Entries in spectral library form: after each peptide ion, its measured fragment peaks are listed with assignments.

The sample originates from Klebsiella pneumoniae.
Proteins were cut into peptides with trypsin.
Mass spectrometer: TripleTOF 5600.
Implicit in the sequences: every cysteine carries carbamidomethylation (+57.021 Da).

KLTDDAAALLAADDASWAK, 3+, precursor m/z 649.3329
84.046 (21.5)
84.080 (51.5) = immonium K-NH3
86.095 (100.0) = immonium L/I
110.072 (39.8)
120.081 (61.3)
129.100 (38.6) = y1-H2O+
136.060 (85.9)
136.074 (64.4)
159.088 (34.4)
175.120 (30.1)
183.094 (30.2)
186.127 (23.9)
187.075 (55.9)
201.074 (22.7)
201.126 (38.6) = y2-NH3+
211.144 (25.8)
215.073 (22.6)
216.099 (21.6)
218.147 (34.4) = y2+
225.094 (21.6)
256.102 (31.2)
258.116 (25.8)
259.108 (21.6)
274.115 (25.9)
284.129 (25.8)
302.097 (68.8) = DDA internal
305.132 (42.9)
319.112 (22.6)
324.157 (21.6)
332.107 (25.8) = TDD internal
340.171 (28.2)
345.152 (25.8)
357.130 (21.6)
428.034 (23.8)
444.184 (22.7)
456.162 (34.4)
466.168 (22.6)
488.230 (21.5)
491.256 (31.3) = y4+
503.260 (21.5)
513.204 (38.8)
541.252 (28.1)
555.250 (19.5)
562.297 (40.3) = y5+
573.294 (35.5) = b5+
581.335 (19.6)
587.252 (21.5)
632.293 (30.1)
640.269 (22.7)
644.325 (25.8) = b6+
658.310 (38.6)
702.334 (21.5)
715.379 (35.5)
716.360 (25.8)
783.446 (21.6)
786.379 (30.1)
786.405 (74.2) = b8+
786.428 (31.2)
863.356 (25.8)
863.405 (33.6) = y8+
899.497 (51.5) = b9+
900.477 (36.7)
934.419 (44.1) = y9+
935.442 (22.6)
Assignment confidence: 99%